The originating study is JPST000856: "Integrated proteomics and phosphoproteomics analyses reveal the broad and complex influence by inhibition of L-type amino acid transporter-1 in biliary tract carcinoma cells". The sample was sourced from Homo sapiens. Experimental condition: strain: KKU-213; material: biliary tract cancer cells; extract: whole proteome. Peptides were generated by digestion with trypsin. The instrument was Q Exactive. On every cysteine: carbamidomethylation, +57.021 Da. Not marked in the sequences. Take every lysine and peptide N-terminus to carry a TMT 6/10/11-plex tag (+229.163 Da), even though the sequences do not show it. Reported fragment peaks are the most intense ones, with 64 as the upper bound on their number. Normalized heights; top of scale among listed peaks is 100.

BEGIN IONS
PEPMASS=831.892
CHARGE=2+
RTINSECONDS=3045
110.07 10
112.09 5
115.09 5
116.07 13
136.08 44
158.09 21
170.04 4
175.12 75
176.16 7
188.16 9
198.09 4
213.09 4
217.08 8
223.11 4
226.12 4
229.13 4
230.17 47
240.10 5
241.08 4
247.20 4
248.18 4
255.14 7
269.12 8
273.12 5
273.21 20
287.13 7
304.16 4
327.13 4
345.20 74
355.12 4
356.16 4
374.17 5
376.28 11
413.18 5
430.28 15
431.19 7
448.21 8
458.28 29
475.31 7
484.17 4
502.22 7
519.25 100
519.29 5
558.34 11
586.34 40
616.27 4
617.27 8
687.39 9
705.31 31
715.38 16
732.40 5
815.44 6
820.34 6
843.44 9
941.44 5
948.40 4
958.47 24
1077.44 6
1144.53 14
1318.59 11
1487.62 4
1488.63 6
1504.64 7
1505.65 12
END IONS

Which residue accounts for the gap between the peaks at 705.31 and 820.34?
Observed 115.03, residue mass 115.03, matched to aspartate (D).

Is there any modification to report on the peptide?
No reportable modification.

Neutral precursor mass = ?
1661.769 Da = 2 × (m/z − 1.00728).

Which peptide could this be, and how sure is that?
DLQEQDADAGSER (confidence 0.99)

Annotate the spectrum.
175.12 = y1, 304.16 = y2, 448.21 = y4, 519.25 = y5, 705.31 = y7, 820.34 = y8, 948.40 = y9, 1077.44 = y10, 1318.59 = y12, 345.20 = b1, 458.28 = b2, 586.34 = b3, 715.38 = b4, 843.44 = b5, 958.47 = b6, 1144.53 = b8, 158.09 = y1-NH3, 287.13 = y2-NH3, 374.17 = y3-NH3, 431.19 = y4-NH3, 502.22 = y5-NH3, 616.27 = y6-H2O, 941.44 = b6-NH3, 430.28 = a2, 558.34 = a3, 687.39 = a4, 815.44 = a5, 217.08 = internal-SE, 112.09 = immonium R-NH3, 230.17 = cleaved tag